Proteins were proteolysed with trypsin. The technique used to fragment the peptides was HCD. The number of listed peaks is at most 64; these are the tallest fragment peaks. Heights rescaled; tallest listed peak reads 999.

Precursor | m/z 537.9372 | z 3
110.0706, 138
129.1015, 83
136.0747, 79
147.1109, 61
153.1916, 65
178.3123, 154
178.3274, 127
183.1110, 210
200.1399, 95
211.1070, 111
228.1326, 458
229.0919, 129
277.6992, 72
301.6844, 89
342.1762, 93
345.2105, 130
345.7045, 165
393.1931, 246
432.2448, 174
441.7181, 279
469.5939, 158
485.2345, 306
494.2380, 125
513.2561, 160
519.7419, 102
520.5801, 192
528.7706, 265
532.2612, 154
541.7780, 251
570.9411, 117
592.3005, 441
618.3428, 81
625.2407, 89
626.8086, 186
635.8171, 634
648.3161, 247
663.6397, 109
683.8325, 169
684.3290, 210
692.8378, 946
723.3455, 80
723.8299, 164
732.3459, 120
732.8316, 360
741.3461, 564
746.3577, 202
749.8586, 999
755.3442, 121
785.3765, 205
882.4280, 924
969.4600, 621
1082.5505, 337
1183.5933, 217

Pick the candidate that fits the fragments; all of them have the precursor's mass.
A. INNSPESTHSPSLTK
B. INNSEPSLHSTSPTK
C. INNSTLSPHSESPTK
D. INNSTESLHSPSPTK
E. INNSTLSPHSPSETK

C (INNSTLSPHSESPTK).

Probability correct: 0.99
Identified fragments: 147.1109 -> y1+; 345.2105 -> y3+; 432.2448 -> y4+; 648.3161 -> y6+; 785.3765 -> y7+; 393.1931 -> y7++; 882.4280 -> y8+; 441.7181 -> y8++; 969.4600 -> y9+; 485.2345 -> y9++; 1082.5505 -> y10+; 541.7780 -> y10++; 1183.5933 -> y11+; 592.3005 -> y11++; 635.8171 -> y12++; 692.8378 -> y13++; 749.8586 -> y14++; 228.1326 -> b2+; 342.1762 -> b3+; 129.1015 -> y1-H2O+; 626.8086 -> y12-H2O++; 683.8325 -> y13-H2O++; 684.3290 -> y13-NH3++; 741.3461 -> y14-NH3++; 211.1070 -> b2-NH3+; 200.1399 -> a2+; 532.2612 -> prec-NH3+++; 229.0919 -> NN internal; 110.0706 -> Imm-H